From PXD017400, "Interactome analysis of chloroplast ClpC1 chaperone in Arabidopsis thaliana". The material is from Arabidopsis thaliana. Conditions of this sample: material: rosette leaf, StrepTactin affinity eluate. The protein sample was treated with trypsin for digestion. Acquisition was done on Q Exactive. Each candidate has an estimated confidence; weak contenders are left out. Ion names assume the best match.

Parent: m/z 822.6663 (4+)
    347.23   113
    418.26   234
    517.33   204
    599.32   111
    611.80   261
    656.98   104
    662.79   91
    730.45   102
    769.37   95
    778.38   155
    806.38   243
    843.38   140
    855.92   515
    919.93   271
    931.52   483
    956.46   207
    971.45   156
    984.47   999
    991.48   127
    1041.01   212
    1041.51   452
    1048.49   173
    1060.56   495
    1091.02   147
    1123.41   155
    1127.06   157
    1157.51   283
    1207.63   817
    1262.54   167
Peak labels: {"347.23": "y3", "418.26": "y4", "517.33": "y5", "599.32": "b5", "730.45": "y7", "806.38": "b16++", "843.38": "b7", "855.92": "b17++", "919.93": "b18++", "931.52": "y9", "971.45": "b9", "984.47": "b19++", "1041.01": "b20++", "1041.51": "b20++ isotope", "1060.56": "y10", "1157.51": "b11", "1207.63": "y11"}
Possible identities:
* GNIK[+57.0215]EEDGAADSKPAAVQEIFESNNVVALSK (35%)
* GNIKE[+57.0215]EDGAADSKPAAVQEIFESNNVVALSK (10%)
* GNIKEE[+57.0215]DGAADSKPAAVQEIFESNNVVALSK (10%)
* [+57.0215]-GNIKEEDGAADSKPAAVQEIFESNNVVALSK (5%)
Observed mass: 3286.636 Da